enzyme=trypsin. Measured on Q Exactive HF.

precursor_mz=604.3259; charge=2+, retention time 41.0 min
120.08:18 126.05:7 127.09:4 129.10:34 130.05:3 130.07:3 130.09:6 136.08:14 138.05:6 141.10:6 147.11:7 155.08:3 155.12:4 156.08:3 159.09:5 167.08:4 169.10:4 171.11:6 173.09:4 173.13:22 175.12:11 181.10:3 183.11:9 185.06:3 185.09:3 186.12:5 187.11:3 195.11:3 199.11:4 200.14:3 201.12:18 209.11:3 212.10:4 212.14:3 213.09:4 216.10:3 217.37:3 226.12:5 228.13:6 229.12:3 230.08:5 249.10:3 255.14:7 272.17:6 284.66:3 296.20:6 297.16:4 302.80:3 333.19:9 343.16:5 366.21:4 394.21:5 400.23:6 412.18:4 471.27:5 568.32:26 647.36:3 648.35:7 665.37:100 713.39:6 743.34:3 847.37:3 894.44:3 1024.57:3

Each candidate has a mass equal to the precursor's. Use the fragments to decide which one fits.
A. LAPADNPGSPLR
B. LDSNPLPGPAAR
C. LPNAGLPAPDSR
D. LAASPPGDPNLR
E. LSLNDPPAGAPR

Option: E; peptide: LSLNDPPAGAPR. Matched ions (b and y): 1 for A, 5 for B, 1 for C, 1 for D and 10 for E.

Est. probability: 0.99
Assigned peaks: 141.10 (int. PA-CO); 169.10 (int. PA); 173.13 (a2); 175.12 (y1); 183.11 (b2-H2O); 185.09 (int. DP-CO); 195.11 (int. PP); 200.14 (int. LN-CO); 201.12 (b2); 213.09 (int. DP); 226.12 (int. PAG); 228.13 (int. LN); 230.08 (int. ND); 255.14 (y2-NH3); 272.17 (y2); 284.66 (y6^2+); 296.20 (b3-H2O); 297.16 (int. PAGA); 333.19 (y7^2+); 343.16 (int. LND); 394.21 (int. PPAGA); 400.23 (y4); 471.27 (y5); 568.32 (y6); 648.35 (y7-NH3); 665.37 (y7); 894.44 (y9)